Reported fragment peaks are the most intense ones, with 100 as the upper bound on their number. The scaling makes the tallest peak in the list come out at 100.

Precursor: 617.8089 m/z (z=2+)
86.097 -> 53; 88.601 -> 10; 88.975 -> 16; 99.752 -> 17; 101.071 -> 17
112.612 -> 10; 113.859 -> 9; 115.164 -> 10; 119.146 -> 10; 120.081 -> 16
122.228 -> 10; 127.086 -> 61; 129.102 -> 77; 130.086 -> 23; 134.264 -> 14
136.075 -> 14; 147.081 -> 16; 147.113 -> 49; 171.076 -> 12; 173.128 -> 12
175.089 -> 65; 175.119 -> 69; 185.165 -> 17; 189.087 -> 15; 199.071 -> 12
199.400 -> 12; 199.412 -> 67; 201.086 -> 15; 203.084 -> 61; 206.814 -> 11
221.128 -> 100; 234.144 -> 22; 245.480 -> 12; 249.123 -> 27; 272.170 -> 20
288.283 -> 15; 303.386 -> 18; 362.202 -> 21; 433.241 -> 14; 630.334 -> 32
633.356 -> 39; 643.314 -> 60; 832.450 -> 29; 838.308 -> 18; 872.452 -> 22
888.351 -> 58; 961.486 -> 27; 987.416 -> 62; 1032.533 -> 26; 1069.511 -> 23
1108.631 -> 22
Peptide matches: {"AMAEAQSIATNK": "very strong"}
Modified residues: none
Chemical formula: C50H87N15O19S
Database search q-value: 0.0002
Order not fixed by the main ion series: A1-M2, A5-Q6, S7-I8, T10-N11
Peaks accounted for: immonium L/I (86.10); immonium Q (101.07); y1-H2O (129.10); y1-NH3 (130.09); y1 (147.11); a2 (175.09); b2 (203.08); y3 (362.20); y4 (433.24); y6 (633.36); y8 (832.45); y9 (961.49); y10 (1032.53)

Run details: The biological source of the sample is Schistosoma mansoni. The sample: material: esophageal fragment of adult worm; time: adult, 45 days after mouse infection. The proteins had been digested by trypsin. Source instrument: Q Exactive HF.